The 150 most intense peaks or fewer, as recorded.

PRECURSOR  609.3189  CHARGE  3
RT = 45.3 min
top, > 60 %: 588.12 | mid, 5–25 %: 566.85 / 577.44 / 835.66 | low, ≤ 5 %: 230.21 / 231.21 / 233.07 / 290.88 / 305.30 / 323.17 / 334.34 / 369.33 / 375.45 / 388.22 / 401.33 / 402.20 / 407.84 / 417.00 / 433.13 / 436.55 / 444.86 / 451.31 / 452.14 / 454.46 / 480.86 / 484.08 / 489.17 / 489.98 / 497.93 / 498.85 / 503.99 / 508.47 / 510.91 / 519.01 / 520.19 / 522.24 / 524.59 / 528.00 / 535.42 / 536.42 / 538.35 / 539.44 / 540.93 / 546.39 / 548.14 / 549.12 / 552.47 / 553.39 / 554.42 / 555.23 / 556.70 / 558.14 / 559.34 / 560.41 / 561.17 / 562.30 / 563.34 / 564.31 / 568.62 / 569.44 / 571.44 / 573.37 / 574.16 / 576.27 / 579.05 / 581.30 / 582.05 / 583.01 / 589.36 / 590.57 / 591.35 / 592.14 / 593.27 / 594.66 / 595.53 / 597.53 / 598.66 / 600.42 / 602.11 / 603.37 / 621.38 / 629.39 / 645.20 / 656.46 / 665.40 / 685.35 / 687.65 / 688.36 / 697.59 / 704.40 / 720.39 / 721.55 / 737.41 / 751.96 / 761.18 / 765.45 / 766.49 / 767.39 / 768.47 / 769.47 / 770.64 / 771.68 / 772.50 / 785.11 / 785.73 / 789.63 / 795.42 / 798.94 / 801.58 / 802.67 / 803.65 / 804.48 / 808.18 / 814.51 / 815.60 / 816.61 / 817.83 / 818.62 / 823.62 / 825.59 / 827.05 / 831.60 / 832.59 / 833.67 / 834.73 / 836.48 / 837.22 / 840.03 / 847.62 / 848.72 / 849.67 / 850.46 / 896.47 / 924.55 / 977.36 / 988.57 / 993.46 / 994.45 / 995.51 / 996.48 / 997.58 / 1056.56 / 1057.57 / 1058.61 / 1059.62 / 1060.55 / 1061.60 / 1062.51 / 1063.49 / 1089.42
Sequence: (+304.21)-RFEQEM(+15.99)M(+15.99)SK(+304.21) (prob. 0.90)
Calculated monoisotopic mass: 1824.9359 Da
Mass error: -0.6 ppm
Explained intensity: 1%
Bonds covered: 1 of 8
Organism: Homo sapiens
Stretches of unproven order: R1-E5, M6-K9
Peak annotations: 497.93: b5²⁺

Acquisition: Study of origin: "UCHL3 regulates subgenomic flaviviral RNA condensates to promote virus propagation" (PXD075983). The sample was prepared from Homo sapiens. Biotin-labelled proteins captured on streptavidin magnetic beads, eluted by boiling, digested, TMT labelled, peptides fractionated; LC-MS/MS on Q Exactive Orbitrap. Sample details: strain: HEK293; material: streptavidin pulldown of cell lysate; extract: biotinylated proteins (BASU proximity labelling, streptavidin enrichment); mixed conditions: ZIKV sfRNA-BoxB or control RNA motif, Zika virus or mock infection. Enzyme used for proteolysis: trypsin. Instrument = Q Exactive HF; fragmentation = CID. Fragment m/z values are accurate only to about 0.5.